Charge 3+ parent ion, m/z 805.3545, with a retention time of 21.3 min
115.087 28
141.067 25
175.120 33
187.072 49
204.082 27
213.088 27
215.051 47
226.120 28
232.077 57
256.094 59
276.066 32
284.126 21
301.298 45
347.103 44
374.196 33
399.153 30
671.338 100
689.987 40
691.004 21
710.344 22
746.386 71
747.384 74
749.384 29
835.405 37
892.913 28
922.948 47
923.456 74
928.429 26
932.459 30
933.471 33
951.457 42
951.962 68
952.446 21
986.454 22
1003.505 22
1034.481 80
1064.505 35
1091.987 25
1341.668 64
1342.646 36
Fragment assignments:
ion	m/z
y1	175.120
y11	1341.668
y11²⁺	671.338
y13²⁺	749.384
y15²⁺	835.405
y16²⁺	892.913
y17²⁺	928.429
y19²⁺	1034.481
y19³⁺	689.987
y20²⁺	1091.987
b2	232.077
b3	347.103
a2	204.082
internal-PDA	284.126
internal-DPDA	399.153
Proposed peptide: AC(+57.02)DPDADGDGVPNEKDNC(+57.02)PLVR
Assignment confidence: fairly high
Alternative assignments: none
Mods: carbamidomethylation on C2 and carbamidomethylation on C18 | Share of listed intensity explained: 39% | Backbone bonds with an ion: 8 of 21 | Species: Homo sapiens | Precursor neutral mass: 2413.042 Da | Residues the ladder does not order: A1-C2, P4-D5, G8-D9, G10-V11, P12-V21

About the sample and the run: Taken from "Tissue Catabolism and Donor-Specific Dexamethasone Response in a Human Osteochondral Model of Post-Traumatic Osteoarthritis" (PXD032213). Species of origin: Homo sapiens. An ex vivo human osteochondral explant model of post-traumatic osteoarthritis was used to study how injury plus inflammatory cytokines, with or without dexamethasone, affect cartilage and bone catabolism, and to find biomarkers of disease and drug response. Explants from several donors were left untreated, given dexamethasone, injured and exposed to TNF-alpha/IL-6/sIL-6R, or injured plus cytokines plus dexamethasone for 21 days. Pooled culture medium and cartilage tissue were analysed by label-free proteomics. Recorded for this sample: material: explant culture medium; clinical group: normal (Collins grade 0-1); treatment: mechanical injury + TNF-alpha/IL-6/sIL-6R; dose: 60% strain impact; 25 ng/mL TNF-alpha + 50 ng/mL IL-6 + 250 ng/mL sIL-6R; time: pooled medium days 3-21; medium: low-glucose phenol red-free DMEM. The peptides result from digestion with trypsin. Instrument: Q Exactive HF-X; fragmentation: HCD.